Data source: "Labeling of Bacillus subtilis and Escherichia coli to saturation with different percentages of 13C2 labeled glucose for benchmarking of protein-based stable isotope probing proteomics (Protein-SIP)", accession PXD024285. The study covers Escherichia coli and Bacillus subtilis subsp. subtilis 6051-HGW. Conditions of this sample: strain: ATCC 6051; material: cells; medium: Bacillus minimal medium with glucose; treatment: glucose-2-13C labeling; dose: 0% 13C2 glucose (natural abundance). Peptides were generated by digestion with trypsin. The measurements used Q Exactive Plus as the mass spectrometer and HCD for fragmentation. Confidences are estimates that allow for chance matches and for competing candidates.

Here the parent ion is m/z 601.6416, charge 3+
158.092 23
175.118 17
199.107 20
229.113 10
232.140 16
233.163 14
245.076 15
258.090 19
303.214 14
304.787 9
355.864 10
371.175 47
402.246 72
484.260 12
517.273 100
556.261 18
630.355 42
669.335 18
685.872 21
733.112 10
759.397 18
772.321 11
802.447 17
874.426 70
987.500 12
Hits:
1. NAPC[Carbamidomethyl]LIFIDEIDAVGR (99%)
Monoisotopic mass: 1801.9033 Da
Precursor mass error: -0.2 ppm
Cleavages seen: 10 of 15
From protein: ATP-dependent zinc metalloprotease FtsH (ftsH, P37476)
Position in protein: 252-267
Protein's organism: Bacillus subtilis
Residues the ladder does not order: N1-L5, A13-V14
Fragment matches: 158.092 a2, 175.118 y1, 232.140 y2, 245.076 internal DE, 258.090 internal PC[Carbamidomethyl], 371.175 internal PC[Carbamidomethyl]L, 402.246 y4, 484.260 internal PC[Carbamidomethyl]LI, 517.273 y5, 556.261 b5, 630.355 y6, 669.335 b6, 759.397 y7, 874.426 y8, 987.500 y9